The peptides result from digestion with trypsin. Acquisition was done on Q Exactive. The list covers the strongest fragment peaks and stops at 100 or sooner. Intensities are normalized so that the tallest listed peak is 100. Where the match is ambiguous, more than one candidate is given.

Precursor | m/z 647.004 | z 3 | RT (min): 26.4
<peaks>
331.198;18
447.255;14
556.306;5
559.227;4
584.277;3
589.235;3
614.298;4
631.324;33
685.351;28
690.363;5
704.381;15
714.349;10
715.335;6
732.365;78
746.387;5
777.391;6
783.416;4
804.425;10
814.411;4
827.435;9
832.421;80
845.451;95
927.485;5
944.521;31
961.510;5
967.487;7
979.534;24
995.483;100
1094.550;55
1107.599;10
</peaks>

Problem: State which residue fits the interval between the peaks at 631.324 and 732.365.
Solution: That is a gap of 101.041, so it matches threonine (T) (residue mass 101.048).

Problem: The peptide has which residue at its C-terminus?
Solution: Lysine [K].

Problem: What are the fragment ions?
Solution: 331.20 = y3+ | 556.31 = b5+ | 614.30 = y5-NH3+ | 631.32 = y5+ | 685.35 = b6+ | 714.35 = y6-H2O+ | 715.34 = y6-NH3+ | 732.37 = y6+ | 804.43 = a7+ | 814.41 = b7-H2O+ | 827.44 = y7-H2O+ | 832.42 = b7+ | 845.45 = y7+ | 927.49 = y8-NH3+ | 944.52 = y8+ | 967.49 = a8+ | 995.48 = b8+ | 1094.55 = b9+

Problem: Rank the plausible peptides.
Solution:
* KAQVEEFYVITWNSPK (0.99)